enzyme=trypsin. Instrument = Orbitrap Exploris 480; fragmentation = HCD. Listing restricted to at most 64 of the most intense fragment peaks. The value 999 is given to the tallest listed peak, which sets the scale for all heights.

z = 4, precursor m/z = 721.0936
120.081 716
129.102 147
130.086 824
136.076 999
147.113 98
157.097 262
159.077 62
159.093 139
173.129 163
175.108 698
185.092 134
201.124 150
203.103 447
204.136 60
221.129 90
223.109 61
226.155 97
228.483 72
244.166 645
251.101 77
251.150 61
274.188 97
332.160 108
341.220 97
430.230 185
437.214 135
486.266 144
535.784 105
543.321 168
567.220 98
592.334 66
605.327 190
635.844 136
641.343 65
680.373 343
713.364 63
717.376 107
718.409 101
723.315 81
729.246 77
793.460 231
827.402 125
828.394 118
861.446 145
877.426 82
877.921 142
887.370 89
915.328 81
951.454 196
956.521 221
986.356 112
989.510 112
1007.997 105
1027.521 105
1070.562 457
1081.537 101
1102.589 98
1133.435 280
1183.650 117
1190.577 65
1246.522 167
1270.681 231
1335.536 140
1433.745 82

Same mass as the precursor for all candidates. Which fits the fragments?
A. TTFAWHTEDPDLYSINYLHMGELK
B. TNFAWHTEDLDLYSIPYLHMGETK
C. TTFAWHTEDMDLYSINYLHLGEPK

C fits best. b and y ions matched to peaks: 2 for A, 1 for B and 16 for C.

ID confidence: almost certain
Peaks accounted for:
imm. Y 136.08
y1-NH3 130.09
imm. F 120.08
a2 175.11
y2 244.17
y9 1070.56
b2 203.10
y6 680.37
y7 793.46
y11 1270.68
y8 956.52
y4 430.23
int(SI-CO) 173.13
int(SI) 201.12
y1-H2O 129.10
b11 1335.54
imm. W 159.09
y11++ 635.84
int(HLGE) 437.21
b2-H2O 185.09
y10 1183.65
b3-H2O 332.16
y12++ 717.38
y9++ 535.78
y1 147.11
y2-H2O 226.16
y12 1433.75
int(YS) 251.10
y10++ 592.33
int(LH) 251.15
int(YS-CO) 223.11